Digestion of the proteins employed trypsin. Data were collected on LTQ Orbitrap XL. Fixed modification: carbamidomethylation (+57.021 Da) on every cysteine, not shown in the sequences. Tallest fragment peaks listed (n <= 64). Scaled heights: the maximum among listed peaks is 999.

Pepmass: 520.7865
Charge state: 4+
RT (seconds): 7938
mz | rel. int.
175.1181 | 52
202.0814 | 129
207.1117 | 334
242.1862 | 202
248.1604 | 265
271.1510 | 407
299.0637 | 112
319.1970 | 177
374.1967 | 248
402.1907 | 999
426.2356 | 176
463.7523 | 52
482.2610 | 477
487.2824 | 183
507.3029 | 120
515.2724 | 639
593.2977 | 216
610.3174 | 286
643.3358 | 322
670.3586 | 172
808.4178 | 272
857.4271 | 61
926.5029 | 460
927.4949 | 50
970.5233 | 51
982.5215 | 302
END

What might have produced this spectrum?
RNMIQVDLKGTTLQYATK
Assignment confidence: 0.99
Competing matches: n/a

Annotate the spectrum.
248.1604 → y2
319.1970 → y3
482.2610 → y4
610.3174 → y5
982.5215 → y9
271.1510 → b2
402.1907 → b3
515.2724 → b4
643.3358 → b5
857.4271 → b7
970.5233 → b8
593.2977 → y5-NH3
670.3586 → b12-H2O 2+
374.1967 → a3
487.2824 → a4
242.1862 → int. LK

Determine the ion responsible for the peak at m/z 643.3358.
m/z 643.3358, ion b5, the first 5 residues (RNMIQ), charge 1+.